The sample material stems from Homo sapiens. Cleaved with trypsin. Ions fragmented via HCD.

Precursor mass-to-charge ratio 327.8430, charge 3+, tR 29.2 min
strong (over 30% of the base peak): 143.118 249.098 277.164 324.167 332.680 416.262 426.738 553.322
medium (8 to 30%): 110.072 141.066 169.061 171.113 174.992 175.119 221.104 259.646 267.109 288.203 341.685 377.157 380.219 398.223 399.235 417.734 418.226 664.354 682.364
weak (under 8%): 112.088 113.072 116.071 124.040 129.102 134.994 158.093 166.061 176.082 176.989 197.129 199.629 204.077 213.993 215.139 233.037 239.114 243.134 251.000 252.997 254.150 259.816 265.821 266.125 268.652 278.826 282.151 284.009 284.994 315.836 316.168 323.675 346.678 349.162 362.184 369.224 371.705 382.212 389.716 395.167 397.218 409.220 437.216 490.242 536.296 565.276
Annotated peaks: y1 175.119 | y2 288.203 | y3 416.262 | y4 553.322 | y4^2+ 277.164 | y5 682.364 | y5^2+ 341.685 | y6^3+ 265.821 | y7^2+ 426.738 | y1-NH3 158.093 | y3-NH3 399.235 | y4-NH3 536.296 | y4-NH3^2+ 268.652 | y5-H2O 664.354 | y5-H2O^2+ 332.680 | y6-NH3^2+ 389.716 | y7-H2O^2+ 417.734 | y7-NH3^2+ 418.226 | b2-H2O 169.061 | internal GL-CO 143.118 | internal GL 171.113 | internal LE-CO 215.139 | internal EH-CO 239.114 | internal LE 243.134 | internal EH-H2O 249.098 | internal HQ 266.125 | internal EH 267.109 | internal EHQ-H2O 377.157 | internal EHQ 395.167 | internal GLEH 437.216 | immonium H 110.072 | immonium R-NH3 112.088
Top hit: EGLEHQLR
How sure: 0.99
Modified residues: none; Chemical formula: C41H68N14O14; Calculated monoisotopic mass: 980.5039 Da; Protein: Aurora kinase C (AURKC, Q9UQB9); Stretches of unproven order: none